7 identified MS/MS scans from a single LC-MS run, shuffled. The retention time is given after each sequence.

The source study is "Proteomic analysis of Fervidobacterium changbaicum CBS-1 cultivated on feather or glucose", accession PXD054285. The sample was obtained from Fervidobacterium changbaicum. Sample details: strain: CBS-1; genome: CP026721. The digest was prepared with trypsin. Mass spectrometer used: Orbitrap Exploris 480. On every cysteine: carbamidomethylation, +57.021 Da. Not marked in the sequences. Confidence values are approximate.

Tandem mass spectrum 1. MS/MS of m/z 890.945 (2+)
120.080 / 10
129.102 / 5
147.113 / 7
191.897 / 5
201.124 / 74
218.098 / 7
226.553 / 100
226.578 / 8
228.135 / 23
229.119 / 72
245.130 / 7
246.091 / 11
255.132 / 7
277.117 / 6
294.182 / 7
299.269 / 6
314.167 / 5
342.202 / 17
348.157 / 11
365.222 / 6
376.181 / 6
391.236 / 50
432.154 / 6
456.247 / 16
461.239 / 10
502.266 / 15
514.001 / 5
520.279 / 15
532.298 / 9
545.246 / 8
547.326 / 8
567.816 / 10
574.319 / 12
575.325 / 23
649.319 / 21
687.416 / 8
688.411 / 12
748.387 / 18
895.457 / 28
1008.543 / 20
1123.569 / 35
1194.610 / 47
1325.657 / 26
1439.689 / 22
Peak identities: 147.113 -> y1, 294.182 -> y2, 391.236 -> y3, 520.279 -> y4, 649.319 -> y5, 748.387 -> y6, 895.457 -> y7, 1008.543 -> y8, 1123.569 -> y9, 1194.610 -> y10, 1325.657 -> y11, 1439.689 -> y12, 229.119 -> b2, 342.202 -> b3, 456.247 -> b4, 129.102 -> y1-H2O, 502.266 -> y4-H2O, 201.124 -> a2, 218.098 -> internal NM-CO, 228.135 -> internal LN, 245.130 -> internal PF, 246.091 -> internal NM, 432.154 -> internal NMAD, 120.080 -> F immonium
Rank 1: DLLNMADIFVEEPFK
Certainty: secure
Recorded at 99.6 min

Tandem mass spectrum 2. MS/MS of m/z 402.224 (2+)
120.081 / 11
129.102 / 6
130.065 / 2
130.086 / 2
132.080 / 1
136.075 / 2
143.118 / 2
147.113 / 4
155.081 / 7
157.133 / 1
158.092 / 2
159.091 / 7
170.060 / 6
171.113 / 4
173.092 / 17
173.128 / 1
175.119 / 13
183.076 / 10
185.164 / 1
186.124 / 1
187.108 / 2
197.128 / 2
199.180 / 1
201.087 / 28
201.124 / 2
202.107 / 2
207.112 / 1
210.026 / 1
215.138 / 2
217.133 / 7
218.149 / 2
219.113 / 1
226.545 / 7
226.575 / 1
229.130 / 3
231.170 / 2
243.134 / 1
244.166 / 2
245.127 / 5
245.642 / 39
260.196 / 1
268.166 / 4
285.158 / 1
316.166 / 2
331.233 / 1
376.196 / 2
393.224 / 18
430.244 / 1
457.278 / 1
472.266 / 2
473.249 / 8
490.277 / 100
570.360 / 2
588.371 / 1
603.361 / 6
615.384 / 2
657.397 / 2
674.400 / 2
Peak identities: 175.119 -> y1, 393.224 -> y3, 490.277 -> y4, 245.642 -> y4²⁺, 603.361 -> y5, 674.400 -> y6, 201.087 -> b2, 158.092 -> y1-NH3, 229.130 -> y2-NH3, 376.196 -> y3-NH3, 472.266 -> y4-H2O, 473.249 -> y4-NH3, 183.076 -> b2-H2O, 173.092 -> a2, 217.133 -> internal PF-CO, 219.113 -> internal FA, 245.127 -> internal PF, 316.166 -> internal PFA, 120.081 -> F immonium
Rank 1: EAIPFAR
Certainty: secure
Recorded at 46.6 min

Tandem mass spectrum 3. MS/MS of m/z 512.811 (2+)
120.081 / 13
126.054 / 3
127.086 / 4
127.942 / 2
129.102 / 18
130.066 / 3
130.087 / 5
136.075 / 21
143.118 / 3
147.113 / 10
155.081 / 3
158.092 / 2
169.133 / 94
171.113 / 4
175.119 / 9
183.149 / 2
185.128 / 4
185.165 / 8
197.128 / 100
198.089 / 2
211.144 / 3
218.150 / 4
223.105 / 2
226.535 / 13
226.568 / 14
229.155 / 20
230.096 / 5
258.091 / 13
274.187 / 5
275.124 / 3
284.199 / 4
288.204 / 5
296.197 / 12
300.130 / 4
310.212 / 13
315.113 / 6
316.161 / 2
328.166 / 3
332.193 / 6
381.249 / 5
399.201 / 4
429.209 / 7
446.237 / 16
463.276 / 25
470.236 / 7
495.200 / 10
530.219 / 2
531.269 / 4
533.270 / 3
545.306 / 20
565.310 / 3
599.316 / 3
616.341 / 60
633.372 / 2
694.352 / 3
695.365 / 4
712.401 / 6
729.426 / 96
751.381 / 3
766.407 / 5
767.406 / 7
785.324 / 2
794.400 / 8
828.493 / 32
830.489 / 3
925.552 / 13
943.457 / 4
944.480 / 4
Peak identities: 147.113 -> y1, 218.150 -> y2, 332.193 -> y3, 446.237 -> y4, 545.306 -> y5, 616.341 -> y6, 729.426 -> y7, 828.493 -> y8, 925.552 -> y9, 463.276 -> y9²⁺, 197.128 -> b2, 296.197 -> b3, 129.102 -> y1-H2O, 130.087 -> y1-NH3, 429.209 -> y4-NH3, 599.316 -> y6-NH3, 712.401 -> y7-NH3, 169.133 -> a2, 143.118 -> internal AV-CO, 171.113 -> internal AV, 185.128 -> internal IA, 284.199 -> internal VIA, 300.130 -> internal NNA, 310.212 -> internal PVI, 381.249 -> internal PVIA, 399.201 -> internal AVNN
Rank 1: VPVIAVNNAK
Certainty: secure
Recorded at 37.5 min

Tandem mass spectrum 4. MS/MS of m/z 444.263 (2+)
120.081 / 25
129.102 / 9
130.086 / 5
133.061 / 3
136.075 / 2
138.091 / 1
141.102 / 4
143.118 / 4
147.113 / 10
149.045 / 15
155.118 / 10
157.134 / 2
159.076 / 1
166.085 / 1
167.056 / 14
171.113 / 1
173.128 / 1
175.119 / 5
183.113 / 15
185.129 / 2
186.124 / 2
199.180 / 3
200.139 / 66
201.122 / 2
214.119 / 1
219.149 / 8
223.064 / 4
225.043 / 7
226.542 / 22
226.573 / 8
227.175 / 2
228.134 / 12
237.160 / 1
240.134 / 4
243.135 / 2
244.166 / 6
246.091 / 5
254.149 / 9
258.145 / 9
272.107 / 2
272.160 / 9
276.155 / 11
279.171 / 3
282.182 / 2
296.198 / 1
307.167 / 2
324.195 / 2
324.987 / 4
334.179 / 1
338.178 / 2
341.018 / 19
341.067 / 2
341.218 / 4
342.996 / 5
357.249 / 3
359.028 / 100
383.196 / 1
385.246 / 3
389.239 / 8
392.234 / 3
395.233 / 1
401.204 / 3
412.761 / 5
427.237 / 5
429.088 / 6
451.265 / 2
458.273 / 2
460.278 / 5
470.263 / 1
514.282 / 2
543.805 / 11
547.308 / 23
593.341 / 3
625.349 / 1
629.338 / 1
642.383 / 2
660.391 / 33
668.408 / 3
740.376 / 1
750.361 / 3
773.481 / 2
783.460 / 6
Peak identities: 147.113 -> y1, 276.155 -> y2, 389.239 -> y3, 460.278 -> y4, 547.308 -> y5, 660.391 -> y6, 773.481 -> y7, 228.134 -> b2, 341.218 -> b3, 129.102 -> y1-H2O, 130.086 -> y1-NH3, 258.145 -> y2-H2O, 642.383 -> y6-H2O, 324.195 -> b3-NH3, 200.139 -> a2, 254.149 -> internal LSA-H2O, 272.160 -> internal LSA, 385.246 -> internal LLSA, 401.204 -> internal SAIE
Rank 1: NLLSAIEK
Certainty: secure
Recorded at 60.7 min

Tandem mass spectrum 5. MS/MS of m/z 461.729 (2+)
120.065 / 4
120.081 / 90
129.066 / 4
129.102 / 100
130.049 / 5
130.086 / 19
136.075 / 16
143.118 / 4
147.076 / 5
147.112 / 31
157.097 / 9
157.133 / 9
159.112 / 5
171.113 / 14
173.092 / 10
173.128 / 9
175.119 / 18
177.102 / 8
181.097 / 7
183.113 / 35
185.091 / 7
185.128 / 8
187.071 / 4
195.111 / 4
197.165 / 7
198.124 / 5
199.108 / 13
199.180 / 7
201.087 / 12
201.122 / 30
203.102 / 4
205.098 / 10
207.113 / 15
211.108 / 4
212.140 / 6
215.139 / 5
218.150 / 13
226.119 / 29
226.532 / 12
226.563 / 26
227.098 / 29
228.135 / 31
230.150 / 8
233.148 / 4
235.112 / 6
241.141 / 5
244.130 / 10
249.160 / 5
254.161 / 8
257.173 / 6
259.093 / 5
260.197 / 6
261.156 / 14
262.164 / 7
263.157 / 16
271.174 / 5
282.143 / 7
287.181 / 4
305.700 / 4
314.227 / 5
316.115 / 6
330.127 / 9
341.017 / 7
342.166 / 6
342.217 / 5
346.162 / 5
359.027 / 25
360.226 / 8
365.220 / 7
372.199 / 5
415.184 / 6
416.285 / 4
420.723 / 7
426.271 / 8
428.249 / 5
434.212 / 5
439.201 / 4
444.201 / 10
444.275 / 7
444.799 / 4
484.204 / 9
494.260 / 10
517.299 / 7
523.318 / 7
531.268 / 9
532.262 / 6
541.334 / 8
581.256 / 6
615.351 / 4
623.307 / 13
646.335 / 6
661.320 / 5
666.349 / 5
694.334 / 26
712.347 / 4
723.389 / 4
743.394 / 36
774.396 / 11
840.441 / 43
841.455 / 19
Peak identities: 147.112 -> y1, 218.150 -> y2, 365.220 -> y3, 494.260 -> y4, 623.307 -> y5, 694.334 -> y6, 129.102 -> y1-H2O, 130.086 -> y1-NH3, 211.108 -> b2-H2O, 282.143 -> b3-H2O, 201.122 -> a2, 330.127 -> internal AEE, 120.081 -> F immonium
Rank 1: EVAEEFAK
Certainty: secure
Probable second peptide in the scan: PTTKLPPEEQLK/3 at m/z 460.93, with 199.108 -> b2, 260.197 -> y2, 428.249 -> b4, 517.299 -> y4, 541.334 -> b5, 743.394 -> y6, 840.441 -> y7
Recorded at 28.3 min

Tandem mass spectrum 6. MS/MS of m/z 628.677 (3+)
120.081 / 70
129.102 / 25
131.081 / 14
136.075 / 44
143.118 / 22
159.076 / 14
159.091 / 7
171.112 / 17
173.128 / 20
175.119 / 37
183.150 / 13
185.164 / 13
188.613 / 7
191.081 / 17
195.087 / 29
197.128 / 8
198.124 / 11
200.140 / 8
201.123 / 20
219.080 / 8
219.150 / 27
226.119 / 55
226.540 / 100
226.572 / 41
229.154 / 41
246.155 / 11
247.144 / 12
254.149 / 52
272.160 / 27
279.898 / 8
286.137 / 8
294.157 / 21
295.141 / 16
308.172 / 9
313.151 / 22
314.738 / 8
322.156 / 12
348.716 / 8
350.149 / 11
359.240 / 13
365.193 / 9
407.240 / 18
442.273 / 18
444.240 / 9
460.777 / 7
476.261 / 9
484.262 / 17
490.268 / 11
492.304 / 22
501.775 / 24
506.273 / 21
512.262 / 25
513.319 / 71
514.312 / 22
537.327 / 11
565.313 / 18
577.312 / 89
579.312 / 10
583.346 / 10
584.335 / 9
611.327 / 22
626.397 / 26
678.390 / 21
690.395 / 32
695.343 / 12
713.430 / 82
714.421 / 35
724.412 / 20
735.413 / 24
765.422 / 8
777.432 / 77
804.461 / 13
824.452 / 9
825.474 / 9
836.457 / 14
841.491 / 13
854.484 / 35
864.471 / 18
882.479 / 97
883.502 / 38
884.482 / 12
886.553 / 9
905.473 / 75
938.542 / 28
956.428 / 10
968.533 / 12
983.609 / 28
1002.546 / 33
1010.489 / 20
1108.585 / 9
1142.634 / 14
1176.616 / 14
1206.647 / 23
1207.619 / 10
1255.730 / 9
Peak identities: 175.119 -> y1, 246.155 -> y2, 359.240 -> y3, 506.273 -> y4, 577.312 -> y5, 690.395 -> y6, 777.432 -> y7, 905.473 -> y8, 1002.546 -> y9, 501.775 -> y9²⁺, 1206.647 -> y11, 159.076 -> b2, 272.160 -> b3, 565.313 -> b6, 678.390 -> b7, 735.413 -> b8, 882.479 -> b9, 490.268 -> b10²⁺, 626.397 -> y6-CH4SO, 713.430 -> y7-CH4SO, 841.491 -> y8-CH4SO, 444.240 -> y8-H2O²⁺, 938.542 -> y9-CH4SO, 1142.634 -> y11-CH4SO, 854.484 -> y16-H2O²⁺, 254.149 -> b3-H2O, 864.471 -> b9-H2O, 1176.616 -> b12-H2O, 131.081 -> a2, 294.157 -> internal VGH, 295.141 -> internal PQS-H2O, 308.172 -> internal GHI, 313.151 -> internal PQS, 365.193 -> internal GHIG, 407.240 -> internal IVGH, 120.081 -> F immonium
Rank 1: GTIVGHIGFPQSIAM[Oxidation]IAR
Certainty: secure
Recorded at 76.4 min

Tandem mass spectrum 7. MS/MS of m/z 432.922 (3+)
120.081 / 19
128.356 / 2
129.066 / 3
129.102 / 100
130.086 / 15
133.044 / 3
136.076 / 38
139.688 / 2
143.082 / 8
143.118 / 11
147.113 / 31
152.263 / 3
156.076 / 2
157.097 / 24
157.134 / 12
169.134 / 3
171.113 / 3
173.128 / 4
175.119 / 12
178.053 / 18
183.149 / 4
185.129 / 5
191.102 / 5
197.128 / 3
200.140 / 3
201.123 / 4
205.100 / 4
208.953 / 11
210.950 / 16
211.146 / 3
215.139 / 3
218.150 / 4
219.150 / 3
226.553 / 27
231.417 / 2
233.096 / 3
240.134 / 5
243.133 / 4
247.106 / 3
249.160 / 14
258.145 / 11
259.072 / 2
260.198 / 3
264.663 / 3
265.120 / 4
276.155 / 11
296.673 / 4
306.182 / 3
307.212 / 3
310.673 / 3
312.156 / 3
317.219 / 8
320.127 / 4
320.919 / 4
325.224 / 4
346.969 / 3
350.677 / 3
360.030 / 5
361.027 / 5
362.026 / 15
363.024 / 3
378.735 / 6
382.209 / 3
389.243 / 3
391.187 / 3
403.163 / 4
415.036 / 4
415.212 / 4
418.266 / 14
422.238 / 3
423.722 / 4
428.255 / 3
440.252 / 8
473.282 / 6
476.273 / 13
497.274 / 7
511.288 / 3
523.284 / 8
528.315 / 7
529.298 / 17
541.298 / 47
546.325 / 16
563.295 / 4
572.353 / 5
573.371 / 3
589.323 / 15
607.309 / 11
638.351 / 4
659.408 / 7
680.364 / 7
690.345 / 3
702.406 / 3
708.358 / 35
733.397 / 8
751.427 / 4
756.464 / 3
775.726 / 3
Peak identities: 147.113 -> y1, 260.198 -> y2, 317.219 -> y3, 418.266 -> y4, 546.325 -> y5, 659.408 -> y6, 756.464 -> y7, 378.735 -> y7²⁺, 325.224 -> b3, 440.252 -> b4, 541.298 -> b5, 638.351 -> b6, 751.427 -> b7, 129.102 -> y1-H2O, 130.086 -> y1-NH3, 201.123 -> y4-NH3²⁺, 528.315 -> y5-H2O, 529.298 -> y5-NH3, 264.663 -> y5-H2O²⁺, 307.212 -> b3-H2O, 422.238 -> b4-H2O, 523.284 -> b5-H2O, 310.673 -> b6-H2O²⁺, 312.156 -> internal PVD, 497.274 -> internal PLQTG
Rank 1: KPVDTPLQTGLK
Certainty: secure
Recorded at 34.2 min